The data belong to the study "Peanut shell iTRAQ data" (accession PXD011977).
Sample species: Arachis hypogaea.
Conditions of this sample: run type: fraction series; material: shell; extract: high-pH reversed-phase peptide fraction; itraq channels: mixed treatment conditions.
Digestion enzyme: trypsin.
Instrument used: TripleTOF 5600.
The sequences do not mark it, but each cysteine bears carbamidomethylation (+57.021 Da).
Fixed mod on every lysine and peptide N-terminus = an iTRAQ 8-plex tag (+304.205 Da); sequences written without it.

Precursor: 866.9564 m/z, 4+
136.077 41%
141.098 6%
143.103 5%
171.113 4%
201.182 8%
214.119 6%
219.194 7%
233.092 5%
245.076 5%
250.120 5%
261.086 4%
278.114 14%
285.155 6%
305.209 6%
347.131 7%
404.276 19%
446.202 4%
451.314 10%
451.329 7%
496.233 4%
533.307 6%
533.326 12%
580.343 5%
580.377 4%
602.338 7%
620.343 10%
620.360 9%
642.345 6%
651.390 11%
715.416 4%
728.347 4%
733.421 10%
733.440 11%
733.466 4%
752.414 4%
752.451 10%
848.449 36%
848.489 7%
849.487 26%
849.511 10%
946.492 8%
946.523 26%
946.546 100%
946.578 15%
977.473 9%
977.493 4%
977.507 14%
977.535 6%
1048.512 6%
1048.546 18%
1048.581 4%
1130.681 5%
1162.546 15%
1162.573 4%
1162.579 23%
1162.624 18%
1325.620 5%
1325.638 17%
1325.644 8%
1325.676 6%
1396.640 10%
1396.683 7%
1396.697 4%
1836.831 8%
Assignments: 451.31 (y1), 651.39 (y3), 752.45 (y4), 849.49 (y5), 946.55 (y6), 1130.68 (y8), 404.28 (b1), 533.33 (b2), 620.36 (b3), 733.44 (b4), 977.51 (b6), 1048.55 (b7), 1162.58 (b8), 1325.64 (b9), 1396.68 (b10), 1836.83 (b13), 602.34 (b3-H2O), 715.42 (b4-H2O), 171.11 (int VA), 214.12 (int VGG), 245.08 (int DE), 278.11 (int NY), 285.16 (int GGVA), 136.08 (imm(Y)), 305.21 (whole tag)
Putative IDs:
  VESIDEANYAYNYSVVGGVALPPTAEK	0.99
Monoisotopic mass: 3463.7972 Da; Explained intensity: 54%; Backbone bonds with an ion: 16 of 26; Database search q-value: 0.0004; Measured neutral mass: 3463.796 Da; Stretches of unproven order: D5-E6, Y11-Y13, S14-V19, A20-L21, A25-E26